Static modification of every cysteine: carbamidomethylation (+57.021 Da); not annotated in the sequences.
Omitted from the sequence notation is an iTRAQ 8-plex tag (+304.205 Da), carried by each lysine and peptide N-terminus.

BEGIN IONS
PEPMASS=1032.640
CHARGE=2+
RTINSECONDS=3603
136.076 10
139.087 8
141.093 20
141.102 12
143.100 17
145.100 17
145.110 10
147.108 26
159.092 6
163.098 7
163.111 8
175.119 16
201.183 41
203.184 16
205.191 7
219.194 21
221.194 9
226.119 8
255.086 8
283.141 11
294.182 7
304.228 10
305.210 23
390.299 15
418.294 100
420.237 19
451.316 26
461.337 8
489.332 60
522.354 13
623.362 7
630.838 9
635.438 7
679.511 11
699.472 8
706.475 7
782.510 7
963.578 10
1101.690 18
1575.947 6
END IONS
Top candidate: LAPITYPQGLALAK
Reliability: almost certain
Modifications: only the fixed ones
Chemical formula: C83[13C]14H162N22[15N]2O24
Calculated monoisotopic mass: 2063.2604 Da
Share of listed intensity explained: 52%
Backbone bonds with an ion: 8 of 13
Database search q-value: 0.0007
Stretches of unproven order: P3-I4, T5-Y6, P7-L10
Ions assigned: 136.076 [imm Y] | 226.119 [internal PQ] | 283.141 [internal PQG] | 305.210 [intact tag] | 390.299 [a1] | 418.294 [b1] | 451.316 [y1] | 461.337 [a2] | 489.332 [b2] | 522.354 [y2] | 635.438 [y3] | 699.472 [b4] | 706.475 [y4] | 782.510 [b5-H2O] | 963.578 [b6] | 1101.690 [y8] | 1575.947 [y12]

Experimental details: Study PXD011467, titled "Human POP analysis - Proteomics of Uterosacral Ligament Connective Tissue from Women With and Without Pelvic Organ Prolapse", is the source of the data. The sample under study is from Homo sapiens. Sample conditions: material: uterosacral ligament connective tissue. The protein sample was treated with trypsin for digestion. Acquired on Q Exactive.